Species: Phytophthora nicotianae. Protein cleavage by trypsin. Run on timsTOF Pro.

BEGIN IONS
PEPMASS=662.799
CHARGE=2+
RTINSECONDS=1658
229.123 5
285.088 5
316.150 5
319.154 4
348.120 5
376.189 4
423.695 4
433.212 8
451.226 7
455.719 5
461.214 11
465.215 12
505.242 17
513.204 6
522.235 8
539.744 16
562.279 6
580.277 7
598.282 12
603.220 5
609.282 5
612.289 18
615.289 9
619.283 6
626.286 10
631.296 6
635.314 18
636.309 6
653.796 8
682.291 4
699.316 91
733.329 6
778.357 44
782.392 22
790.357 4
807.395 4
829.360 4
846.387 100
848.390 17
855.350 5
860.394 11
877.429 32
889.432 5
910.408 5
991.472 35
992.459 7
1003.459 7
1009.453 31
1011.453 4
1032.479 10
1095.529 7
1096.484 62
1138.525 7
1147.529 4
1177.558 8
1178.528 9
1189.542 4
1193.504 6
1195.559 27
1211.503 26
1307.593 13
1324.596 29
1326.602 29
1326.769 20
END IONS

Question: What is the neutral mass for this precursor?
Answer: Taking the proton mass 1.00728 off the m/z and then multiplying by 2 gives 1323.583 Da.

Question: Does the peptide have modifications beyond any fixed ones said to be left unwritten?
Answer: Yes, modified as follows: oxidation on M8.

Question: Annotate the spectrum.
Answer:
m/z 465.22: y4+
m/z 612.29: y5+
m/z 699.32: y6+
m/z 846.39: y7+
m/z 423.70: y7++
m/z 1009.45: y8+
m/z 1096.48: y9+
m/z 1211.50: y10+
m/z 229.12: b2+
m/z 316.15: b3+
m/z 626.29: b5+
m/z 860.39: b7+
m/z 635.31: y6-CH4SO+
m/z 682.29: y6-NH3+
m/z 782.39: y7-CH4SO+
m/z 829.36: y7-NH3+
m/z 1032.48: y9-CH4SO+
m/z 539.74: y9-H2O++
m/z 1193.50: y10-H2O+
m/z 653.80: precursor-H2O++
m/z 1324.60: precursor+
m/z 513.20: internal DSYF

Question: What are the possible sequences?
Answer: {"LDSYFSFM(ox)GNK": "very high, 99%"}

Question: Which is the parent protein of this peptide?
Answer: Uncharacterized protein (L917_02783, W2LV32), residues 172 to 182; number of other genes with the same peptide: 2.

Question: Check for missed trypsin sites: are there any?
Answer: No, none.

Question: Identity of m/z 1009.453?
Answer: The signal at m/z 1009.453 is annotated y8+: the last 8 residues (YFSFMGNK), charge 1+.